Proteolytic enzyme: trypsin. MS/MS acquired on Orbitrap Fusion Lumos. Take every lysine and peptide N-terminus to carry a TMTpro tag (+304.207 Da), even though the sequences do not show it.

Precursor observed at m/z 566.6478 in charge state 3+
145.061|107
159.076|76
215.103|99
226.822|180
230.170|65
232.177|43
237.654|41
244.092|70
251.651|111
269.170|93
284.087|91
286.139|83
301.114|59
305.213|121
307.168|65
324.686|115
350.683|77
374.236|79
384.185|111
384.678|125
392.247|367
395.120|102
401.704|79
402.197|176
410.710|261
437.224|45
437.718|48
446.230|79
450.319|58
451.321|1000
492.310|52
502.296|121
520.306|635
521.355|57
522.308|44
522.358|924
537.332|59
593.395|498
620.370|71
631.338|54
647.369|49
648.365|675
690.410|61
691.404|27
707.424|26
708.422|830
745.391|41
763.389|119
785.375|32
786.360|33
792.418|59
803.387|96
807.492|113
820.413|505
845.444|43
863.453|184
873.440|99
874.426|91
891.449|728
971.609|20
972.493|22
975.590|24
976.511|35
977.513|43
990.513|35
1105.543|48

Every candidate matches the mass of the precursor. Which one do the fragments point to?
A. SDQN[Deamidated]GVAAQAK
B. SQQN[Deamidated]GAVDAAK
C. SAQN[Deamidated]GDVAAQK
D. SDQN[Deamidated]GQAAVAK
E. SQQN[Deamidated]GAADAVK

B.

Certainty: confident
Peaks accounted for: internal-VD (215.103), internal-QN[Deamidated] (244.092), internal-AVD (286.139), internal-QN[Deamidated]G (301.114), whole tag (305.213), b1+ (392.247), y1+ (451.321), a2+ (492.310), b2-H2O+ (502.296), b2+ (520.306), y2+ (522.358), y3+ (593.395), a3+ (620.370), b3-NH3+ (631.338), b3+ (648.365), y4-H2O+ (690.410), y4+ (708.422), b4+ (763.389), a5+ (792.418), b5-NH3+ (803.387), y5+ (807.492), b5+ (820.413), a6+ (863.453), b6-H2O+ (873.440), b6-NH3+ (874.426), b6+ (891.449), b7+ (990.513), b8+ (1105.543)